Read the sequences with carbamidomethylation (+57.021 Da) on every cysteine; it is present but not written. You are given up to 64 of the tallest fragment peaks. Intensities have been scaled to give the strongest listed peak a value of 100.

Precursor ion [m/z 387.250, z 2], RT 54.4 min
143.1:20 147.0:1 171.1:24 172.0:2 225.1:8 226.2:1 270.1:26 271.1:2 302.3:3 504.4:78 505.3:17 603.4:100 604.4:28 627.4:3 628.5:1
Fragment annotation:
m/z 147.0: y1 +K
m/z 504.4: y4 +PFL
m/z 603.4: y5 +V
m/z 302.3: y5++
m/z 171.1: b2 +GI
m/z 270.1: b3 +V
m/z 627.4: b6 +PFL
m/z 143.1: a2
m/z 505.3: y4 iso1
m/z 604.4: y5 iso1
m/z 628.5: b6 iso1
Ranking:
1. GIVPFLK (confidence 98%)
Formula: C39H64N8O8; Calculated monoisotopic mass: 772.4847 Da; Bond coverage: 3 of 6; Order not shown by the fragments: G1-I2, P4-L6

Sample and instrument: Organism(s): Cutibacterium granulosum DSM 20700. Proteolytic enzyme: trypsin. Peptides were fragmented with CID and the spectra were recorded on Orbitrap Fusion Lumos. Fragment masses are of low resolution, good to about 0.5 m/z.